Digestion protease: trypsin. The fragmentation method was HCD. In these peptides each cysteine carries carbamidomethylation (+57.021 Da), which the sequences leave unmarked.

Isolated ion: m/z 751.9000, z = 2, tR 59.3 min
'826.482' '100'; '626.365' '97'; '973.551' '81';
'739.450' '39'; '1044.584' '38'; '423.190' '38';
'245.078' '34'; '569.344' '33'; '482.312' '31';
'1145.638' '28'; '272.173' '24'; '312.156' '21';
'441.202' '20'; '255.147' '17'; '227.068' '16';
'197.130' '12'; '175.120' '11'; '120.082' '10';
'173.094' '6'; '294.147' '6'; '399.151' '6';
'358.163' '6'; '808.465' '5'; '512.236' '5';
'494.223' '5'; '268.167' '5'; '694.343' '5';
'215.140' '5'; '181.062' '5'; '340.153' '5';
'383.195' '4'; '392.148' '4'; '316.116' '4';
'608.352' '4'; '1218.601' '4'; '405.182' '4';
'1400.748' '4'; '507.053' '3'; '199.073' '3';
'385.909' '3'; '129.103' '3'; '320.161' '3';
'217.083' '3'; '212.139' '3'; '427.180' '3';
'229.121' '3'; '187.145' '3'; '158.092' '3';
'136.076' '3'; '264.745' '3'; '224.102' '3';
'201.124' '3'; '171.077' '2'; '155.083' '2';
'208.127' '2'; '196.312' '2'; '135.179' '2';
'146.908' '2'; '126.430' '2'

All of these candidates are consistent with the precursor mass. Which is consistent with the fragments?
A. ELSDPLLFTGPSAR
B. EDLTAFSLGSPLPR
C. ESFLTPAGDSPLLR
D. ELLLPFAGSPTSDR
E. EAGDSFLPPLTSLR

Option: B; peptide: EDLTAFSLGSPLPR. b and y ions matched to peaks: 1 for A, 12 for B, 2 for C, 1 for D and 1 for E.

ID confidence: 0.99
Annotated peaks:
imm. F 120.08
int(TA-H2O) 155.08
y1-NH3 158.09
int(TA) 173.09
y1 175.12
int(LT-CO) 187.15
int(LT-H2O) 197.13
int(SL) 201.12
int(LT) 215.14
a2 217.08
b2-H2O 227.07
int(DL) 229.12
b2 245.08
y2-NH3 255.15
y2 272.17
int(TAF) 320.16
b3-H2O 340.15
b3 358.16
b4-H2O 441.20
y4 482.31
b5-H2O 512.24
y5 569.34
y6-H2O 608.35
y6 626.37
y7 739.45
y8-H2O 808.47
y8 826.48
y9 973.55
y10 1044.58
y11 1145.64